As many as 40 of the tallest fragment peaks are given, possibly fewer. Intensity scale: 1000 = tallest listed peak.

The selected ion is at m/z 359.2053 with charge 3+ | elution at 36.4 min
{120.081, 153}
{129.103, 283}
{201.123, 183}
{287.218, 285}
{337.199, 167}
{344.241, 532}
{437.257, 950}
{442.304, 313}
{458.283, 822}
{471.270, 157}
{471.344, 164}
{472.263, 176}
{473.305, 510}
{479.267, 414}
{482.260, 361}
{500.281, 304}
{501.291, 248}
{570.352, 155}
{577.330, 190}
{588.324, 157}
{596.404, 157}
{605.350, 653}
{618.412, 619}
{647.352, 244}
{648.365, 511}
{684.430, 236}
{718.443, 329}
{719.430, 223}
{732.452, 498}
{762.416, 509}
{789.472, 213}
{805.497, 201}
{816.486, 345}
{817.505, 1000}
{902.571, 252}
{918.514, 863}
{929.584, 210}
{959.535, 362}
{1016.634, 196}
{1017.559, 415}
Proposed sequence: TTPIFANRR
Reliability: confident, 99%
PTMs: none | Formula: C47H78N16O13 | Calculated mass: 1074.5934 Da | Share of listed intensity explained: 33% | Bonds covered: 6 of 8 | Source protein: A-kinase anchor protein 13 (AKAP13, Q12802) | Position in protein: 1886-1894 | Taxon: Homo sapiens | Stretches of unproven order: P3-I4
Peak identities: imm(F) = 120.08; y7^2 = 437.26; y8-NH3^2 = 479.27; z4 = 500.28; z4+H = 501.29; c5 = 577.33; z5 = 647.35; c6 = 648.37; c7 = 762.42; c8 = 918.51; z8+H = 959.54

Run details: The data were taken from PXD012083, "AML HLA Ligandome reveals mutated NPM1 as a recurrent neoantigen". Sample source (organism): Homo sapiens. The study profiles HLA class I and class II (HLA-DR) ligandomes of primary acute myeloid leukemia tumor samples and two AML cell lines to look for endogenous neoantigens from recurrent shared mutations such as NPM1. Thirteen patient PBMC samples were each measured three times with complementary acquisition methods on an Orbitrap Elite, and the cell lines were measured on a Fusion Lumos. Sample conditions: clinical group: acute myeloid leukemia; extract: HLA-bound peptides (immunoprecipitation). No digest: the peptides were measured without adding a protease. The data were collected using EThcD fragmentation.